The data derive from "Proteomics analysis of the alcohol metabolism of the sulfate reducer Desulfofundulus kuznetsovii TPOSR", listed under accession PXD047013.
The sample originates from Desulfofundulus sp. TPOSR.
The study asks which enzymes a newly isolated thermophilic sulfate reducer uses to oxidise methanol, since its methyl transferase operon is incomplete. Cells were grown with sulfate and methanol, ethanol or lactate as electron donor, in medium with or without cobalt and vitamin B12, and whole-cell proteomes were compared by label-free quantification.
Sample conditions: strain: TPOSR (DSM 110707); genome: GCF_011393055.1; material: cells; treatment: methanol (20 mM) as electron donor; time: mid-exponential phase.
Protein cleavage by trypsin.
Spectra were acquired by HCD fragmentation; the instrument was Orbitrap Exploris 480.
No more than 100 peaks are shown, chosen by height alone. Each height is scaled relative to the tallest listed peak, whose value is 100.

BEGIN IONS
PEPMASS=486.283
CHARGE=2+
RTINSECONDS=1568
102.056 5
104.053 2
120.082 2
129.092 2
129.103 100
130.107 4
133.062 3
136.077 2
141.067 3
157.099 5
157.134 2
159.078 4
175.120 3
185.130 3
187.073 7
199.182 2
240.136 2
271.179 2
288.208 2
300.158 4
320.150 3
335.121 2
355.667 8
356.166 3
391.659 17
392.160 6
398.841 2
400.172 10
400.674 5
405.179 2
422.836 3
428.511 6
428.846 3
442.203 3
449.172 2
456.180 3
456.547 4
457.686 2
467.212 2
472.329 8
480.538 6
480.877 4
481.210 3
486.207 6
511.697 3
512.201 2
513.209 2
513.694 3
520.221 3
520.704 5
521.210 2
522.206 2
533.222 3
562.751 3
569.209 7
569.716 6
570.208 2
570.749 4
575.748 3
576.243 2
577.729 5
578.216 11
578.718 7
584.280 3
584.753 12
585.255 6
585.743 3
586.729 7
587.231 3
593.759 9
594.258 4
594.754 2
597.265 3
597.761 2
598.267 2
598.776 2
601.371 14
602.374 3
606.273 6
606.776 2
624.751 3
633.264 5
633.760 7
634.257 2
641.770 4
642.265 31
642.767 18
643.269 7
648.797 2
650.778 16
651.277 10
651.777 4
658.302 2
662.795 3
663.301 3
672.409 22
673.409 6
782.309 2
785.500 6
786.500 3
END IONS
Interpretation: GEIAEAILR [fairly confident, 90%]
Monoisotopic mass: 970.5447 Da
Share of listed intensity explained: 15%
Cleavages seen: 6 of 8
Neutral mass: 970.551 Da
Termini: one end was not made by the enzyme
Identified fragments:
175.120,y1 +R
288.208,y2 +L
472.329,y4 +AI
601.371,y5 +E
672.409,y6 +A
785.500,y7 +I
187.073,b2 +GE
300.158,b3 +I
271.179,y2-NH3
159.078,a2
102.056,imm(E)
602.374,y5 isotope
673.409,y6 isotope
786.500,y7 isotope